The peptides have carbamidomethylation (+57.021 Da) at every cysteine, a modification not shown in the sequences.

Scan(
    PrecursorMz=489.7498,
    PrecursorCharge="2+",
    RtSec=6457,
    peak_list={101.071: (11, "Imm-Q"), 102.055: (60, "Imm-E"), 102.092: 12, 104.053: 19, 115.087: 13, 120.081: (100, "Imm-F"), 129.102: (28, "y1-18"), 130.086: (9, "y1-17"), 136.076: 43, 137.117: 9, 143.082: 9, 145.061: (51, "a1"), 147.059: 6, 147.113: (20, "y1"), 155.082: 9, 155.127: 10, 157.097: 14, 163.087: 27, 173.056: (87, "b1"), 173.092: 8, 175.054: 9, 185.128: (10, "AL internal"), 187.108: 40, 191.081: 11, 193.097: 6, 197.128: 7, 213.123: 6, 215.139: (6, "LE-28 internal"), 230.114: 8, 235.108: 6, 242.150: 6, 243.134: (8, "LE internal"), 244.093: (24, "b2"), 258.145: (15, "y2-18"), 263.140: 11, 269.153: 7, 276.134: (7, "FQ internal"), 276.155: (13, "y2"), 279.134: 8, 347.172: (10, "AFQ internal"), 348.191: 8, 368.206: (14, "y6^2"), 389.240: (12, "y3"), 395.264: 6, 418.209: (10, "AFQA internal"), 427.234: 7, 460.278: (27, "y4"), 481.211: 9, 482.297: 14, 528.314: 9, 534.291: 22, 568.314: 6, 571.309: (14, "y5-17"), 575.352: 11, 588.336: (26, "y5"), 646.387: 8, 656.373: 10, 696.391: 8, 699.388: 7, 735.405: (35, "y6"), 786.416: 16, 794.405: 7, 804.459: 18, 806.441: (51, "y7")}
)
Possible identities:
1. [Carbamyl]-EAFQALEK (very strong, 99%)
Molecular formula: C43H67N11O15 | Mass error: +3.3 ppm | From protein: Twinfilin-1 (TWF1, Q12792) | Protein's organism: Homo sapiens | Precursor neutral mass: 977.485 Da | Order taken from the database: none

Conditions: Sample source (organism): Homo sapiens. Sample conditions: material: cells; strain: 143B.TK- and its rho0 derivative (mixed); method: SILAC labelling, Q Exactive; silac mix: rho0 cells versus parental 143B.TK- cells. The peptides result from digestion with trypsin. Fragmentation mode: HCD.